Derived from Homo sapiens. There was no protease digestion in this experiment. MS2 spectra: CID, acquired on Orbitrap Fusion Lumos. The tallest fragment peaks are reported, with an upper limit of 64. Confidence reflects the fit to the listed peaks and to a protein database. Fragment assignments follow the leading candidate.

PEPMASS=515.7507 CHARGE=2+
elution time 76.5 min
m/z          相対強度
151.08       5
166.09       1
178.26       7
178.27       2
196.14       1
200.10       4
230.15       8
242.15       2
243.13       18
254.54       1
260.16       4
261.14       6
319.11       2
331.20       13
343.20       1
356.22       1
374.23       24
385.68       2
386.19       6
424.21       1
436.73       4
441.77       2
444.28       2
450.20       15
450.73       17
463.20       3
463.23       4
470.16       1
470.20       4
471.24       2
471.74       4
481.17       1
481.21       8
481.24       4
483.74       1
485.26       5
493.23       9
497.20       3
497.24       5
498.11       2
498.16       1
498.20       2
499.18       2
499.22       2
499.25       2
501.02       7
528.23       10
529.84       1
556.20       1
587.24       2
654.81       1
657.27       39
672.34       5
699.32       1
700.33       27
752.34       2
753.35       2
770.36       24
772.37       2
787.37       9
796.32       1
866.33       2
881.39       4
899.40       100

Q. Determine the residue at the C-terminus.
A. The residue is leucine or isoleucine (L/I).

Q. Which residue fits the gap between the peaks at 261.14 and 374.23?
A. Between the peaks lies a gap of 113.09, matching leucine or isoleucine (L/I), for which the residue mass is 113.08.

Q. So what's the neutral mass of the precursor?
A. Evaluating 2 × (m/z − 1.00728) gives 1029.487 Da.

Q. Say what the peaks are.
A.
- 261.14: y2
- 374.23: y3
- 528.23: b5
- 657.27: b6
- 770.36: b7
- 899.40: b8
- 243.13: y2-H2O
- 356.22: y3-H2O
- 485.26: y4-H2O
- 752.34: b7-H2O
- 881.39: b8-H2O

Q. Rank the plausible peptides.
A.
  SPDDLELEL, 98%

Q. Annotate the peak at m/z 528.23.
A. The ion at m/z 528.23 is b5, corresponding to the first 5 residues (SPDDL), charge 1+.

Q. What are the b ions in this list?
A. b5, b6, b7 and b8.

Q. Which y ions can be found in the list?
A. y2 and y3.

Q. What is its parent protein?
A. Regulator of nonsense transcripts 2 (UPF2, Q9HAU5), residues 514 to 522.